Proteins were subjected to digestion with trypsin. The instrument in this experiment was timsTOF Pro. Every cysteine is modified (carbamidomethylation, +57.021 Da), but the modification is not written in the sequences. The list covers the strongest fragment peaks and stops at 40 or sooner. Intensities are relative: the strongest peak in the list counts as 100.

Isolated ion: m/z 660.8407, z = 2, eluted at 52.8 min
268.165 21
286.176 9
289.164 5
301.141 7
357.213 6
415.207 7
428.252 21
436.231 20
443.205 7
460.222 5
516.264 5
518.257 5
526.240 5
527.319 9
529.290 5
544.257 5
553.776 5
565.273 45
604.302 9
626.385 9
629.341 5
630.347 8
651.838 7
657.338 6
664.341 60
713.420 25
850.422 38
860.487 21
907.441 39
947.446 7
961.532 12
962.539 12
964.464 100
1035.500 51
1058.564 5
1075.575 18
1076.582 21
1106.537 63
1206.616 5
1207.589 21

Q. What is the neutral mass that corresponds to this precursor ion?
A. The value is 1319.667 Da, the product of (m/z − 1.00728) and 2.

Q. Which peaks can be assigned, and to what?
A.
y(2) 289.16
y(3) 436.23
y(4) 565.27
y(5) 664.34
y(6) 850.42
y(7) 907.44
y(8) 964.46
y(9) 1035.50
y(9)²⁺ 518.26
y(10) 1106.54
y(10)²⁺ 553.78
y(11) 1207.59
y(11)²⁺ 604.30
b(3) 286.18
b(4) 357.21
b(7) 657.34
y(8)-NH3 947.45
b(3)-H2O 268.17
a(7) 629.34
prec-H2O²⁺ 651.84

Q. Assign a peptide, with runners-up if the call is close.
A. ITAAGGWVEFNR
Match confidence: confident
Looks chimeric with: IMNTFSVVPSPK, 2+, precursor 660.35. Ions: y(4) 428.25, b(4) 460.22, y(5) 527.32, y(6) 626.39, y(7) 713.42, y(8) 860.49, y(9) 961.53, y(10) 1075.58, y(11) 1206.62